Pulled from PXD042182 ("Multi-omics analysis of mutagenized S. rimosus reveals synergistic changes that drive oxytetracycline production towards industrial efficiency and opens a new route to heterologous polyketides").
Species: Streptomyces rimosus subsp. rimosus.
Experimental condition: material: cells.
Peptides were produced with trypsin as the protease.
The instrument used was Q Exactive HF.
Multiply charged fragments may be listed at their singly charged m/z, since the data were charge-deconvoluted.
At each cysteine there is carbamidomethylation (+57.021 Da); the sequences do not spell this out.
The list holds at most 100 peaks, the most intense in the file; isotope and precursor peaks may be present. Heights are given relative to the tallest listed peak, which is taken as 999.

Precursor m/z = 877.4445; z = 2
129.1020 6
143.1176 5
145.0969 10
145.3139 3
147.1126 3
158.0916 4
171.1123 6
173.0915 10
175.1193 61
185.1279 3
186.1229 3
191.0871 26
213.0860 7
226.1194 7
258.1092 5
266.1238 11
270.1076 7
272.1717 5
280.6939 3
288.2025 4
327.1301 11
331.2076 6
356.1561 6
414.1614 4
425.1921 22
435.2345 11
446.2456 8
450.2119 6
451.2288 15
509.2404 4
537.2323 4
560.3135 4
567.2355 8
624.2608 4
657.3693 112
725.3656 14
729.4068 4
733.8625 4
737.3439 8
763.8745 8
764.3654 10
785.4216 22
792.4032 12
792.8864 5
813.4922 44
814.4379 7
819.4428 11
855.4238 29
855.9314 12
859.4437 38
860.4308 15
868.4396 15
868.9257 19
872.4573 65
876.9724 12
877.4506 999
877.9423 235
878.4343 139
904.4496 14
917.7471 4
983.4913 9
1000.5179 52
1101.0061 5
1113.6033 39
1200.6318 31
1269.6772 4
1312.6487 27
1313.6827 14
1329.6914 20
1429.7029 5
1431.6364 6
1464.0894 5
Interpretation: TWHPATRPAGVEFER
Probability: 90%
Precursor error: +2.8 ppm; Bonds covered: 4 of 14; Protein match: UPF0225 protein SRIMR7_00990 (SRIMR7_00990, A0ABY3YS08); Organism: Streptomyces rimosus; Precursor neutral mass: 1752.874 Da
Assignments:
mz,ion
175.1193,y1
1000.5179,b9-H2O
425.1921,b3
1329.6914,y12
868.9257,prec-NH3^2+
868.4396,prec-H2O^2+
451.2288,y3
725.3656,y13-NH3^2+
904.4496,y8
226.1194,internal-PAG
158.0916,y1-NH3